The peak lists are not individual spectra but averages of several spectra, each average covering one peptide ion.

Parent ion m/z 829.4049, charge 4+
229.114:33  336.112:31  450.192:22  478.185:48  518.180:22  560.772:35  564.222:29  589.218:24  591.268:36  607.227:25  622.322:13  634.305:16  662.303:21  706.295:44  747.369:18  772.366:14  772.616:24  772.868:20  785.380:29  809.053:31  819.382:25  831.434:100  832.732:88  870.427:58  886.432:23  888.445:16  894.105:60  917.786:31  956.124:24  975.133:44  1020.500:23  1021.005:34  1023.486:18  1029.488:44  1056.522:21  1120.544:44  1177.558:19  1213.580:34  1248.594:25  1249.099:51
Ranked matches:
#1 VEYGDAAIAADQAGAHVISHAFPHTYGQPLAH (confidence 99%)
Modifications: none; Molecular formula: C149H216N42O45; Order taken from the database: V1-E2, D11-A13, G14-A21, G27-H32
Fragment matches: 229.11 b2, 336.11 internal YGD, 450.19 internal TYGQ, 560.77 y10(2+), 564.22 b5, 622.32 y6, 634.31 y11(2+), 706.30 b7, 772.37 y30(4+), 772.62 y30(4+)+i, 772.87 y14-H2O(2+), 785.38 y7, 809.05 y23(3+), 819.38 b8, 832.73 y24(3+), 870.43 y25(3+), 886.43 y8, 894.11 y26(3+), 917.79 y27(3+), 956.12 y28(3+), 975.13 y29(3+), 1020.50 y19(2+), 1021.01 y19(2+)+i, 1023.49 y9, 1029.49 y30(3+), 1120.54 y10, 1177.56 y22(2+), 1248.59 y24(2+), 1249.10 y24(2+)+i

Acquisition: Derived from Zea mays. How were the ions fragmented? By CID.